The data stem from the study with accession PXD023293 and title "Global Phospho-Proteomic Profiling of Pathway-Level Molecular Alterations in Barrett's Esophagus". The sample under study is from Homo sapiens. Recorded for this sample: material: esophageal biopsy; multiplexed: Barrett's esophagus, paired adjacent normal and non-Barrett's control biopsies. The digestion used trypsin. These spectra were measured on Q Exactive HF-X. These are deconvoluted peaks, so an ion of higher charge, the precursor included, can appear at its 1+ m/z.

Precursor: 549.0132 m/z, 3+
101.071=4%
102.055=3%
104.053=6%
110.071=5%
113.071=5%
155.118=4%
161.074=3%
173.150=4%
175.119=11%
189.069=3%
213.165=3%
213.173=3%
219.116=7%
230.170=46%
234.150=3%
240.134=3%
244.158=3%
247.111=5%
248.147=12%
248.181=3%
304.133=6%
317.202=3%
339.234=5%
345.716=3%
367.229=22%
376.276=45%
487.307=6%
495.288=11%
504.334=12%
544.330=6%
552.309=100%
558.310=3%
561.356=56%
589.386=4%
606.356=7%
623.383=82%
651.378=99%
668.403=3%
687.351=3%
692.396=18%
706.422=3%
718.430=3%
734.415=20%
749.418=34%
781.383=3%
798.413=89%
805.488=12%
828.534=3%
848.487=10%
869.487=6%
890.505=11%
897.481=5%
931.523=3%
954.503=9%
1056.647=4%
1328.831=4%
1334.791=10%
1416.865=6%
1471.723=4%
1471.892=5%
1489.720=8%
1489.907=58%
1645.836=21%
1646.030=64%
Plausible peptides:
1. (+229.16)-SGPK(+229.16)VEGGVK(+229.16) [likely]
Measured neutral mass: 1644.018 Da
Marked peaks:
  376.276 y1+
  589.386 y4+
  718.430 y5+
  1328.831 y9+
  317.202 b1+
  828.534 b4+
  1056.647 b6+
  102.055 immonium E
  230.170 cleaved tag